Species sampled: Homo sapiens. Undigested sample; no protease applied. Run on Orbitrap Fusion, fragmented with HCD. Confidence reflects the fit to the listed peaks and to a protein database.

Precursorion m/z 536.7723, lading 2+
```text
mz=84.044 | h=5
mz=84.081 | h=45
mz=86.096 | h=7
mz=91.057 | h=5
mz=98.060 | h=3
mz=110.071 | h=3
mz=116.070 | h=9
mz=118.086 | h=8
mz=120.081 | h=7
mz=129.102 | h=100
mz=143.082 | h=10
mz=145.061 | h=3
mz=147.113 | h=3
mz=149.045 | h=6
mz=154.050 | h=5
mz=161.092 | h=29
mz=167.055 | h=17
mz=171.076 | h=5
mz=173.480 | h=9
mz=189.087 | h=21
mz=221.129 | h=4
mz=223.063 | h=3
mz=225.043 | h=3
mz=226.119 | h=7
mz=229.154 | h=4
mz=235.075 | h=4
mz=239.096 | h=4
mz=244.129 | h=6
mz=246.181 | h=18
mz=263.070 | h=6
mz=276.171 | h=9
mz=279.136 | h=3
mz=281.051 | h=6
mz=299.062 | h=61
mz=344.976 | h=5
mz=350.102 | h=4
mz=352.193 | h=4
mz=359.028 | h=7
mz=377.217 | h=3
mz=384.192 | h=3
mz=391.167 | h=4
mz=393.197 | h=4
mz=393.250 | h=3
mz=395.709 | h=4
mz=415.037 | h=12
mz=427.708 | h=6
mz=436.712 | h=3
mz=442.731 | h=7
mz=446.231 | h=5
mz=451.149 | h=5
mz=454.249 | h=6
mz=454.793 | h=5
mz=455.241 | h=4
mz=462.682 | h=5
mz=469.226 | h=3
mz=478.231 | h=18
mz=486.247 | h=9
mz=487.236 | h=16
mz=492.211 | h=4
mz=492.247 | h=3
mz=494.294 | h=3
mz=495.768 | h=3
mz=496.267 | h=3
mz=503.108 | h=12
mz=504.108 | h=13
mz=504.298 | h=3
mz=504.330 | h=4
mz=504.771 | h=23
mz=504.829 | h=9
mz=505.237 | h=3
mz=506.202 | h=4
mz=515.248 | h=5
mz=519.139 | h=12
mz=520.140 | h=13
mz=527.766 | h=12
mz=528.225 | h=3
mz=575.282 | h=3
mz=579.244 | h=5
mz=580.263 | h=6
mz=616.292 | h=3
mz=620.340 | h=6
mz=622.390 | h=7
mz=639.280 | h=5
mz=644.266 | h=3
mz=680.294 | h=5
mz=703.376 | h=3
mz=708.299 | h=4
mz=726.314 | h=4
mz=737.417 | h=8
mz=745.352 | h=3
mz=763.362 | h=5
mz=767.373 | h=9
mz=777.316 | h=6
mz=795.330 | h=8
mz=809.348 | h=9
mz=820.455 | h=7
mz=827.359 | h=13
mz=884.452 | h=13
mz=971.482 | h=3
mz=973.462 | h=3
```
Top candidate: TSM[+15.9949]DKTFKV
ID confidence: high
Elemental formula: C46H77N11O16S | Theoretical neutral mass: 1071.5270 Da | Explained intensity: 38% | Backbone bonds with an ion: 8 of 8 | Organism: Homo sapiens | Residues the ladder does not order: none
Fragment annotation:
84.081 → K-17 immonium
118.086 → y1
120.081 → F immonium
161.092 → a2
171.076 → b2-18
189.087 → b2
229.154 → y2-17
246.181 → y2
350.102 → SM[+15.9949]D internal
377.217 → KTF internal
391.167 → M[+15.9949]DK internal
393.250 → y3
442.731 → y7(2+)
451.149 → b4
454.249 → y8-64(2+)
469.226 → b8-18(2+)
478.231 → b8(2+)
486.247 → y8(2+)
492.211 → M[+15.9949]DKT internal
492.247 → DKTF internal
494.294 → y4
504.771 → precursor-64(2+)
515.248 → b5-64
527.766 → precursor-18(2+)
579.244 → b5
616.292 → b6-64
622.390 → y5
680.294 → b6
737.417 → y6
763.362 → b7-64
809.348 → b7-18
820.455 → y7-64
827.359 → b7
884.452 → y7
971.482 → y8